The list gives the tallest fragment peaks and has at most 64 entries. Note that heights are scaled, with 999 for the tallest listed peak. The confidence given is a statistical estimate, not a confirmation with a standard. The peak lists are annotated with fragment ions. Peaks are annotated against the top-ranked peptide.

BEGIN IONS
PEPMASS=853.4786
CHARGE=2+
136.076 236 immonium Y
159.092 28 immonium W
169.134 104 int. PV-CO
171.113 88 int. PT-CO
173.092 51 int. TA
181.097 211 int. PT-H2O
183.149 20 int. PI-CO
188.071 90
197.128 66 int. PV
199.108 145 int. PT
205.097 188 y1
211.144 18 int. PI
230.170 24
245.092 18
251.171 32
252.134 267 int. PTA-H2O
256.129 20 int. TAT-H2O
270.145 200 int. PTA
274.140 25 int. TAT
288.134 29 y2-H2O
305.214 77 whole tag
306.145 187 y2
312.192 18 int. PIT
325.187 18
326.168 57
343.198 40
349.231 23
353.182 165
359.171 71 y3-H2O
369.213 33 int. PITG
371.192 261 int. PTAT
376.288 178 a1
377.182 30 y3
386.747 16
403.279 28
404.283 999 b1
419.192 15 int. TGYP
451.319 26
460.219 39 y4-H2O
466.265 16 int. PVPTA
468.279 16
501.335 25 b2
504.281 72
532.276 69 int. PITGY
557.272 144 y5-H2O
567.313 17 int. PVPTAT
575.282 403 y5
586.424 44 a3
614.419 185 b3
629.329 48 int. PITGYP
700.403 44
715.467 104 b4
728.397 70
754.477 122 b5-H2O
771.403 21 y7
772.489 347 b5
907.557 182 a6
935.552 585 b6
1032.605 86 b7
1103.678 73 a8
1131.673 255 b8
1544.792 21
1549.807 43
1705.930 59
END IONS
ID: [TMTpro]-VPITGYPVPTATW
Match probability: 99%
Precursor error: +0.9 ppm
Share of listed intensity explained: 88%
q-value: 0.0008
Protein match: Titin (TTN, A0A9F5I8Y1)
Organism: Python bivittatus
Observed mass: 1704.943 Da
Residues whose order the peaks leave open: P9-T10

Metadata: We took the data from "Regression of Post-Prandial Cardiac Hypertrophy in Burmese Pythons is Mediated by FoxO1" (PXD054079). Organism: Python bivittatus. Ventricle lysed in SDS buffer, reduced/alkylated, SP3 digestion with Lys-C/trypsin, TMTpro 16-plex labelling, high-pH reversed-phase fractionation into 12 fractions, nano C18 LC on Q Exactive HF-X, HCD MS2 data-dependent top-15. The peptides result from digestion with trypsin. The instrument in this experiment was Q Exactive HF-X. Processing: isotope clusters collapsed and converted to charge 1; other peaks left as measured.